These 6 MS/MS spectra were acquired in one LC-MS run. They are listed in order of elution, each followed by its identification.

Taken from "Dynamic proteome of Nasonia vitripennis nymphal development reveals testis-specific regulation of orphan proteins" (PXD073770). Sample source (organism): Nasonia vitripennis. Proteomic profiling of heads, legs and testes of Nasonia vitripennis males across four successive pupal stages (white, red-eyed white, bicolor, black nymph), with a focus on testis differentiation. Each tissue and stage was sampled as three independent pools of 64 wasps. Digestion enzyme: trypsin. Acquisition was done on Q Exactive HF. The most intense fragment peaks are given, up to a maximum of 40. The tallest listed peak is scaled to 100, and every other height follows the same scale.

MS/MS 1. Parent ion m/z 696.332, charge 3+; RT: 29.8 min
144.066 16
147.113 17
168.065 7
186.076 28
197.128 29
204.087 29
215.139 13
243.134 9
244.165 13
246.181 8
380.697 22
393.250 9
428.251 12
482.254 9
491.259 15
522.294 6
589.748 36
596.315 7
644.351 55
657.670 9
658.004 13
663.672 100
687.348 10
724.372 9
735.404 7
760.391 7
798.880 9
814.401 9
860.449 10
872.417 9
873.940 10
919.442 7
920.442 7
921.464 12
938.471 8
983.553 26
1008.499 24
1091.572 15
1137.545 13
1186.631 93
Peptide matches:
  IEGRAS[+79.9663]QKESGENVEFVK - probable
Assignments: 663.672: precursor-98(3+), 197.128: y3(2+), 1008.499: y9, 147.113: y1, 491.259: b9-98(2+), 215.139: a2, 1137.545: y10, 921.464: y8, 873.940: y16-98(2+), 872.417: b16-98(2+), 724.372: b7-98, 393.250: y3, 243.134: b2, 798.880: b15-98(2+), 938.471: y17-98(2+), 246.181: y2, 596.315: b6-98, 735.404: y6, 522.294: y4

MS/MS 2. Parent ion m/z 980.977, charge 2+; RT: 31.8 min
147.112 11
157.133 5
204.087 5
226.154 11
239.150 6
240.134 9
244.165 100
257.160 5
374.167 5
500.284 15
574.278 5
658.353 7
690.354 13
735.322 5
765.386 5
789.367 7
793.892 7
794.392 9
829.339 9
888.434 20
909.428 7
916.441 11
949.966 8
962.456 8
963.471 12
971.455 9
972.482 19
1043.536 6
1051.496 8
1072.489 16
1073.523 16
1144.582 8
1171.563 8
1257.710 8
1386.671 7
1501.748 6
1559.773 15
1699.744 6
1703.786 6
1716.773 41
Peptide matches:
  KQTSESQVYSGTFTGDPK via the M+1 peak - probable
Assignments: 244.165: y2, 1716.773: b16, 888.434: b8, 1072.489: y10, 226.154: y2-18, 147.112: y1, 971.455: precursor-18(2+), 240.134: b2-17, 1171.563: y11, 1051.496: b9, 909.428: y9, 789.367: b7, 1386.671: y13, 1699.744: b16-17, 1703.786: y16, 239.150: b2-18, 574.278: b5, 765.386: y7, 257.160: b2

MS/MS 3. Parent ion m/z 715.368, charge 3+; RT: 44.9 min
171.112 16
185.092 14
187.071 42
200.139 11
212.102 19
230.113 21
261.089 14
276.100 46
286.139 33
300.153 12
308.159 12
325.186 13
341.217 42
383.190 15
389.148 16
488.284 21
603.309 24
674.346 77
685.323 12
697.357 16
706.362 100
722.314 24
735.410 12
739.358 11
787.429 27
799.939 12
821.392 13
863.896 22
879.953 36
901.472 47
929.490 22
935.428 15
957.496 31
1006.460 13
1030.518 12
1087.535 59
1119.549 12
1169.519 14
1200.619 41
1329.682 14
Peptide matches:
  GEVVC[+57.0215]EVITAKPLDADNKGK via the M+1 peak - probable
Assignments: 187.071: b2, 879.953: y16(2+), 286.139: b3, 957.496: y9, 929.490: y17(2+), 799.939: y15(2+), 735.410: y14(2+), 308.159: y6-17(2+)

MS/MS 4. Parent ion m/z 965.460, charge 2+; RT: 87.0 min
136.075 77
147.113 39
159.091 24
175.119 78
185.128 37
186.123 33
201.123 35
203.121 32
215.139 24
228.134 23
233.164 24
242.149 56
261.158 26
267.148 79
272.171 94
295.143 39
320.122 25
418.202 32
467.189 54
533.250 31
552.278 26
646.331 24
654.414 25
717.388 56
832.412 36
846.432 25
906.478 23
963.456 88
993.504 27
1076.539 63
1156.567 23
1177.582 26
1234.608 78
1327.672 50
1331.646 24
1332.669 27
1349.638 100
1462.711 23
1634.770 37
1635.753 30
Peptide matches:
  FFGDIDGTIMDSLVQDR via the M+1 peak - confident
Assignments: 1349.638: y12, 963.456: y8, 267.148: a2, 175.119: y1, 1234.608: y11, 1076.539: y9, 717.388: y6, 467.189: b4, 295.143: b2, 1634.770: y15, 832.412: y7, 201.123: int. SL, 418.202: y3, 1177.582: y10, 320.122: int. FGD, 215.139: int. TI, 1462.711: y13, 228.134: int. VQ

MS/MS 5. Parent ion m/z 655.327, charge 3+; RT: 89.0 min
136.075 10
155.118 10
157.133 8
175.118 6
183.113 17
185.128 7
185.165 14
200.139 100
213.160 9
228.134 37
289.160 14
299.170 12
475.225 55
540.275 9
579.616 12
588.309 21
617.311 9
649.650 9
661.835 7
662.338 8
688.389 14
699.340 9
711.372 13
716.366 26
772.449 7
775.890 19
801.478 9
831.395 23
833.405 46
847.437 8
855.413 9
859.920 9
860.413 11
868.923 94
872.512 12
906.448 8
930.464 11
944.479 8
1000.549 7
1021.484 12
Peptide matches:
  NLADEVKDLLDQIGEGGR plus a sodium ion in place of a proton (+21.982 Da), site not determined - probable
Assignments: 200.139: a2, 868.923: y16(2+), 475.225: y5, 833.405: y15(2+), 228.134: b2, 716.366: y7, 831.395: y8, 588.309: y6, 775.890: y14(2+), 289.160: y3, 711.372: y13(2+), 299.170: b3, 579.616: y16(3+), 860.413: y16-17(2+), 699.340: y7-17, 617.311: y17(3+), 649.650: precursor-17(3+), 859.920: y16-18(2+), 944.479: y9, 157.133: int. LA-28, 662.338: y12(2+) isotope, 185.128: int. LA, 661.835: y12(2+), 175.118: y1

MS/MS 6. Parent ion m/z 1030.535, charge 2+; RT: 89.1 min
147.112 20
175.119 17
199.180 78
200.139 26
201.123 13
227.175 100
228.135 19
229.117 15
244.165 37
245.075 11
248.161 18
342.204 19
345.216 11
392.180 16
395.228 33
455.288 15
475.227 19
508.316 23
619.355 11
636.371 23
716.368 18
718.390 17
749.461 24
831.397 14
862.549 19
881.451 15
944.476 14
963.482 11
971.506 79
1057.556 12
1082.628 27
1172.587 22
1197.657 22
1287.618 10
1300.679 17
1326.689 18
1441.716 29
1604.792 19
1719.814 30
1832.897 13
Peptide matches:
  ILIDYDEDGYLLQIFTK via the M+1 peak - confident
Assignments: 227.175: b2, 199.180: a2, 395.228: y3, 1719.814: y14, 1441.716: y12, 1082.628: y9, 749.461: y6, 636.371: y5, 508.316: y4, 1197.657: y10, 147.112: y1, 862.549: y7, 1604.792: y13, 342.204: int. LID, 248.161: y2, 1326.689: y11, 392.180: int. IDY, 229.117: int. ID, 455.288: b4, 1832.897: y15, 201.123: int. ID-28, 619.355: y5-17, 245.075: int. DE